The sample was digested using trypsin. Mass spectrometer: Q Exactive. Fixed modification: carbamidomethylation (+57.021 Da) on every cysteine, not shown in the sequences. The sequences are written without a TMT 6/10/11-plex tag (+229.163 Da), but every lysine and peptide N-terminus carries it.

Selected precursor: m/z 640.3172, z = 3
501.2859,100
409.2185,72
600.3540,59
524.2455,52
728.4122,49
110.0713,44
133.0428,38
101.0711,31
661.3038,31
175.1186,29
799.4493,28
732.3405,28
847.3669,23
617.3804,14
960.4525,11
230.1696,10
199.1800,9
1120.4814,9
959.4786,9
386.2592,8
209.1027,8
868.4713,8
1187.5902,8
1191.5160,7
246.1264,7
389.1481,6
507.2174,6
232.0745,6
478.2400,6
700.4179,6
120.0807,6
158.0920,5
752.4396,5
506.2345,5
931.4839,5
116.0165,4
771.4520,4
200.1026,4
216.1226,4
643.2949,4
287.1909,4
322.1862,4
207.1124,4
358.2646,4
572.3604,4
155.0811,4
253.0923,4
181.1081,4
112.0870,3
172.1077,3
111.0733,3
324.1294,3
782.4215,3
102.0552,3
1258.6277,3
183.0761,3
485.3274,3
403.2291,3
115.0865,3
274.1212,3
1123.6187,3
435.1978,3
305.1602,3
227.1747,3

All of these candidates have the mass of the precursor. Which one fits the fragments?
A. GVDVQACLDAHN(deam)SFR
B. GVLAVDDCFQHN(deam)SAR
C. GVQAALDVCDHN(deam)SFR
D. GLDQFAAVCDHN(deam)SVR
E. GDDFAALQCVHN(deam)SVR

(A)
The b and y ions that match come to 19 for A, 3 for B, 8 for C, 2 for D and 2 for E.

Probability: 99%
What each peak is:
501.2859,b3
409.2185,y3
600.3540,b4
524.2455,y4
728.4122,b5
110.0713,immonium H
133.0428,immonium C(cam)
101.0711,immonium Q
661.3038,y5
175.1186,y1
799.4493,b6
732.3405,y6
847.3669,y7
960.4525,y8
230.1696,intact tag
1120.4814,y9
959.4786,b7
386.2592,b2
209.1027,internal AH
1187.5902,b9
1191.5160,y10
246.1264,internal CL-CO
389.1481,internal CLD
507.2174,y4-NH3
232.0745,internal AC
700.4179,a5
120.0807,immonium F
158.0920,y1-NH3
506.2345,y4-H2O
931.4839,a7
771.4520,a6
200.1026,internal QA
643.2949,y5-H2O
287.1909,b1
322.1862,y2
358.2646,a2
572.3604,a4
253.0923,internal HN(deam)
181.1081,internal AH-CO
112.0870,immonium R-NH3
172.1077,internal QA-CO
111.0733,immonium H 13C
324.1294,internal DAH
782.4215,b6-NH3
1258.6277,b10
274.1212,internal CL
305.1602,y2-NH3